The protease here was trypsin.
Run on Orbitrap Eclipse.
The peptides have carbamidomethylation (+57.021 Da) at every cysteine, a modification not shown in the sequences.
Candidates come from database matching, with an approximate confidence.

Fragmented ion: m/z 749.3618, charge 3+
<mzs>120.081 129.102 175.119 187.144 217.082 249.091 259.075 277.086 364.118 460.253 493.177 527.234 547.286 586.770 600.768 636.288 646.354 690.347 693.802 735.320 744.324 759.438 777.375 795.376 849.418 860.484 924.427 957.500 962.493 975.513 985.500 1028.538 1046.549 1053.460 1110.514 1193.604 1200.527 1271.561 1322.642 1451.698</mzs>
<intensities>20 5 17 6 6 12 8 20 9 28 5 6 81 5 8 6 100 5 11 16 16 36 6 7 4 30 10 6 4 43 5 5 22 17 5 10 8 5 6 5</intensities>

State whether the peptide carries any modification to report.
Yes (oxidation on M1).

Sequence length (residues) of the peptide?
The peptide has 20 residues.

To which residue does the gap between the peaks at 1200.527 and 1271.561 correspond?
Observed difference: 71.034. Matching residue: alanine (A). Residue mass: 71.037.

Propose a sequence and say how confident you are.
1. M(ox)ESFGKVEEFADTLVSGLDR	0.99

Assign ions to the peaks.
{"imm. F": 120.081, "y1": 175.119, "int. ES": 217.082, "a2": 249.091, "b2-H2O": 259.075, "b2": 277.086, "b3": 364.118, "y4": 460.253, "b4-H2O": 493.177, "b9(2+)": 527.234, "y5": 547.286, "b10(2+)": 600.768, "b11(2+)": 636.288, "y6": 646.354, "b12(2+)": 693.802, "b13-H2O(2+)": 735.320, "b13(2+)": 744.324, "y7": 759.438, "b7": 795.376, "y8": 860.484, "y9-H2O": 957.500, "y9": 975.513, "y18(2+)": 985.500, "y10-H2O": 1028.538, "y10": 1046.549, "b9": 1053.460, "b10": 1200.527, "b11": 1271.561, "y13": 1451.698}

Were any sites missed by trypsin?
1, located after K6.